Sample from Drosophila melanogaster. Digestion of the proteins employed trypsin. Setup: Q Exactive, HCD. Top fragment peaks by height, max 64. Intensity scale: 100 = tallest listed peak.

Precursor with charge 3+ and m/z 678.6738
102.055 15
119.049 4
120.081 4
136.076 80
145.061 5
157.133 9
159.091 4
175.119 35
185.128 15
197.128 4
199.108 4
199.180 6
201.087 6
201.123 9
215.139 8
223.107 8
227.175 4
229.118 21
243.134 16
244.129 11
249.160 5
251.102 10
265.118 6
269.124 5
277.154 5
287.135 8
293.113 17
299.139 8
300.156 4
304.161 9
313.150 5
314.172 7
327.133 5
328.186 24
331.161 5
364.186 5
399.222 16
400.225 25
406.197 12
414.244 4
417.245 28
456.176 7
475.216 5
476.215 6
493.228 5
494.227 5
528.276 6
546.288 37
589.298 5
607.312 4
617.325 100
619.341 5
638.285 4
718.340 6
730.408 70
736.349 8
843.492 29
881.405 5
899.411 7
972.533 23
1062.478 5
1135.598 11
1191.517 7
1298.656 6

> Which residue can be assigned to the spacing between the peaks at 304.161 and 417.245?
Subtraction gives 113.084, which matches the residue mass of leucine or isoleucine (L/I) (113.084).

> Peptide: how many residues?
Peptide length = 17 residues.

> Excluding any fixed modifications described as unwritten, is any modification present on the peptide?
None.

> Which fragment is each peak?
y1 +R at 175.119, y2 +E at 304.161, y3 +I at 417.245, y4 +E at 546.288, y5 +A at 617.325, y6 +L at 730.408, y7 +I at 843.492, y8 +E at 972.533, y9 +Y at 1135.598, y10 +Y at 1298.656, b2 +SG at 145.061, b3 +V at 244.129, b4 +S at 331.161, b5 +Y at 494.227, b6 +L at 607.312, b7 +E at 736.349, b8 +Y at 899.411, b9 +Y at 1062.478, b10 +E at 1191.517, y2-NH3 at 287.135, y4-H2O at 528.276, b4-H2O at 313.150, b5-H2O at 476.215, b6-H2O at 589.298, b7-H2O at 718.340, b8-H2O at 881.405, LA-CO internal at 157.133, LA internal at 185.128, IL-CO internal at 199.180, AE internal at 201.087, LE-CO internal at 215.139, SY-CO internal at 223.107, IL internal at 227.175, LE internal at 243.134, YL-CO internal at 249.160, SY internal at 251.102, EY-CO internal at 265.118, YL internal at 277.154, EY internal at 293.113, YY-CO internal at 299.139, LAE internal at 314.172, YY internal at 327.133, SYL internal at 364.186, YLE internal at 406.197, EYY internal at 456.176, SYLE internal at 493.228, E immonium at 102.055, Y immonium at 136.076

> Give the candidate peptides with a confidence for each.
SGVSYLEYYEILAEIER
Match confidence: almost certain
Other contenders: none

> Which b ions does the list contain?
b2, b3, b4, b5, b6, b7, b8, b9 and b10.

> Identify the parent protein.
GEO11018p1 (Dmel\CG34163, A1A6N4), residues 51 to 67.